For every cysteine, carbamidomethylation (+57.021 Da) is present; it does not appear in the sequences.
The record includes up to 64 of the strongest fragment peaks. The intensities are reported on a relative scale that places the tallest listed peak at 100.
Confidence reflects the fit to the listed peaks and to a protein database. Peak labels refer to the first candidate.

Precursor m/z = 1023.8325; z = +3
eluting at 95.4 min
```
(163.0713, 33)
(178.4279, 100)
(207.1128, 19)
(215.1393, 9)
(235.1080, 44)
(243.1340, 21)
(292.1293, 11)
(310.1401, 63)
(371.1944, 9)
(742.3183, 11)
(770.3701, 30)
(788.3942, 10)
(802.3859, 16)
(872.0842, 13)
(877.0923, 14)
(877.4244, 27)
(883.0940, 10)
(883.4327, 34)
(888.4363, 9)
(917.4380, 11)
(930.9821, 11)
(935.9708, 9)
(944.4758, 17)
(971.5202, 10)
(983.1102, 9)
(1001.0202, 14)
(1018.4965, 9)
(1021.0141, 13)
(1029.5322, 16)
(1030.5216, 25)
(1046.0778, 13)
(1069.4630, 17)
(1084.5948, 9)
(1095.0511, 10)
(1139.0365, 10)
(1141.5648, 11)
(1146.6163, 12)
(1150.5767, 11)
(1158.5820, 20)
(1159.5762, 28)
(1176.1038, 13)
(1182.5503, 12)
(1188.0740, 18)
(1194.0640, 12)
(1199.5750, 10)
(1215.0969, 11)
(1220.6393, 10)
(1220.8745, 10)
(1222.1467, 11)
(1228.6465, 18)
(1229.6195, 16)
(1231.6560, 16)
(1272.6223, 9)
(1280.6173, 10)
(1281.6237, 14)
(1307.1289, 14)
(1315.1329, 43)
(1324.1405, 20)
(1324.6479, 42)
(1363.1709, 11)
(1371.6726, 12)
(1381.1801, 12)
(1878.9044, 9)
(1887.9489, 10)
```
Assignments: 163.07 is y2 +SG | 310.14 is y3 +F | 1069.46 is y11 | 1182.55 is y12 +L | 1150.58 is y22++ | 243.13 is b2 +LE | 371.19 is b3 +Q | 770.37 is b7 | 917.44 is b8 +F | 1030.52 is b9 +L | 1158.58 is b10 +Q | 1229.62 is b11 +A | 1887.95 is b17 | 944.48 is b17++ | 1001.02 is b18++ +L | 1029.53 is b19++ +G | 1095.05 is b20++ +M | 1159.58 is b21++ +E | 1188.07 is b22++ +G | 1280.62 is b24++ +AN | 1324.14 is b25++ +S | 292.13 is y3-H2O | 1141.56 is b10-NH3 | 935.97 is b17-NH3++ | 1021.01 is b19-NH3++ | 1215.10 is b23-NH3++ | 1315.13 is b25-H2O++ | 1371.67 is b26-H2O++ | 215.14 is a2 | 207.11 is internal-FS-CO | 235.11 is internal-FS | 1324.65 is b25++ isotope
First choice: LEQGENVFLQATDKNSLLGMEGANSIFSG [confident, 99%]
Matched intensity: 56%
Bonds covered: 17 of 28
Source protein: Complement C1q subcomponent subunit B (C1QB, P02746)
Observed mass: 3068.476 Da
Cleavage: one end was not made by the enzyme

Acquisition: Source species: Homo sapiens. Experimental condition: material: synovial fluid, immunoprecipitated; clinical group: rheumatoid arthritis. Enzyme used for proteolysis: trypsin. Acquisition: HCD on Orbitrap Fusion Lumos.